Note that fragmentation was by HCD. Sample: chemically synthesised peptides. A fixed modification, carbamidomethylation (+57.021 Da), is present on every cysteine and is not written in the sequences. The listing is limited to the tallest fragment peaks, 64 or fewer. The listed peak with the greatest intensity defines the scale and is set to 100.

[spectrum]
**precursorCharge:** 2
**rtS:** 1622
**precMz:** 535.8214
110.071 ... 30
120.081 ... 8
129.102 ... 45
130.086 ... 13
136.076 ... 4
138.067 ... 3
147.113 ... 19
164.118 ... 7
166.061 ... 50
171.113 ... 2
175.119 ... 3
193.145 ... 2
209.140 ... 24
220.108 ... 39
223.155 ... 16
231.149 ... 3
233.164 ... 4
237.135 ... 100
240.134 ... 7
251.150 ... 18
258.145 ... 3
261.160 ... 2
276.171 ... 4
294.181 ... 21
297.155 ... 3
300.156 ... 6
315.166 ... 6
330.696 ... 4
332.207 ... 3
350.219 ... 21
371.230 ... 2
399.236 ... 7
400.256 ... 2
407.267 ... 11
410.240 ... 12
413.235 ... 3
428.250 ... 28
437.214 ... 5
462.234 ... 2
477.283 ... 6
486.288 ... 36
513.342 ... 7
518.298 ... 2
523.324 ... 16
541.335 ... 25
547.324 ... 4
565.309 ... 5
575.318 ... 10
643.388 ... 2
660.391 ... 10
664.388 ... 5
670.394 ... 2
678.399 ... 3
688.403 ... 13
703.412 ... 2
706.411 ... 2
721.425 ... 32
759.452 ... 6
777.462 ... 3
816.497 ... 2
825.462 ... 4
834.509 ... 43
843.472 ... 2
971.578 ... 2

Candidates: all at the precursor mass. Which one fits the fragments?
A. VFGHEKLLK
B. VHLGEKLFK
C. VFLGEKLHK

The peptide is VHLGEKLFK (B).

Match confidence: almost certain
Peaks accounted for: {"y(1)+": 147.11, "y(2)+": 294.18, "y(3)+": 407.27, "y(6)+": 721.43, "y(7)+": 834.51, "y(8)++": 486.29, "b(2)+": 237.14, "b(3)+": 350.22, "b(7)+": 777.46, "y(1)-H2O+": 129.10, "y(1)-NH3+": 130.09, "y(2)-H2O+": 276.17, "y(6)-H2O+": 703.41, "y(7)-H2O+": 816.50, "y(8)-H2O++": 477.28, "b(3)-H2O+": 332.21, "b(7)-H2O+": 759.45, "a(2)+": 209.14, "int. LG": 171.11, "int. HL-CO": 223.16, "int. LF-CO": 233.16, "int. EK-H2O": 240.13, "int. HL": 251.15, "int. EK": 258.15, "int. LF": 261.16, "int. GEK-H2O": 297.16, "int. LGE": 300.16, "int. GEK": 315.17, "int. EKL": 371.23, "int. LGEK": 428.25, "int. HLGE": 437.21, "int. EKLF": 518.30, "imm H": 110.07, "imm F": 120.08}